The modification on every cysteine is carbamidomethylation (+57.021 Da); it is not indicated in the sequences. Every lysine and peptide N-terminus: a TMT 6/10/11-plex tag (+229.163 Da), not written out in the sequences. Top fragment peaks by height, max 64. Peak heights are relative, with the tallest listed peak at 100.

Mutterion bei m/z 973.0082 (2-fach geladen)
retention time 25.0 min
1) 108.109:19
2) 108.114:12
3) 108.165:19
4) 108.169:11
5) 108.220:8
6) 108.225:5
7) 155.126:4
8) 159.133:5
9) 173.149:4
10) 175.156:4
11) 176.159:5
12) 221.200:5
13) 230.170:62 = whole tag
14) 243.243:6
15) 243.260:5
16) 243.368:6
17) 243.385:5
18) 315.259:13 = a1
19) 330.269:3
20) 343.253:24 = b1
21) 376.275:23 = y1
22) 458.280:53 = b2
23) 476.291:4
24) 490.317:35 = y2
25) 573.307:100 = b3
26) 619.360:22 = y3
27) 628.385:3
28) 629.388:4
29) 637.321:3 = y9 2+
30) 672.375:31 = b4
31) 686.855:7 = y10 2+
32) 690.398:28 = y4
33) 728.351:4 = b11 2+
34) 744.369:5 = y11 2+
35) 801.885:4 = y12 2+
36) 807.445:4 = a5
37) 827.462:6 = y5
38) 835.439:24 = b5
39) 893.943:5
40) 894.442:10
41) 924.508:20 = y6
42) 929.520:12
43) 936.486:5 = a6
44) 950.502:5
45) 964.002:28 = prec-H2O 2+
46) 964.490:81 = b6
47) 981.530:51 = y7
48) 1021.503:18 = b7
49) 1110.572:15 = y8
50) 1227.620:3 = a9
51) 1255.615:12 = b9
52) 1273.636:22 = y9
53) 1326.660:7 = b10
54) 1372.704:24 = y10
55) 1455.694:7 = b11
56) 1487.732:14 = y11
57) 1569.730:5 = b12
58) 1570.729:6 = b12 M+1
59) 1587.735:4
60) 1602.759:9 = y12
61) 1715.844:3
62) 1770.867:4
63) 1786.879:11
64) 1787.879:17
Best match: IDDVYEGPHAENK (prob. 0.99)
Modifications: only the fixed ones | Elemental formula: C80[13C]8H135N19[15N]2O28 | Precursor error: +1.2 ppm | Explained intensity: 79% | Backbone bonds with an ion: 12 of 12 | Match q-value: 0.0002 | From protein: GDP-mannose 4,6-dehydratase (gmd, A0A6P1ZKI0) | Protein positions: 44-56 | Protein's organism: Oceanidesulfovibrio marinus

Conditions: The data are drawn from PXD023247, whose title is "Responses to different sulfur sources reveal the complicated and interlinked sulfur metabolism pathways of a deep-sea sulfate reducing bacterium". Sampled organism(s): Oceanidesulfovibrio marinus. Sample details: run type: fraction series; strain: CS1; material: cells. Cleaved with trypsin. Instrument and fragmentation method: Q Exactive Plus, HCD.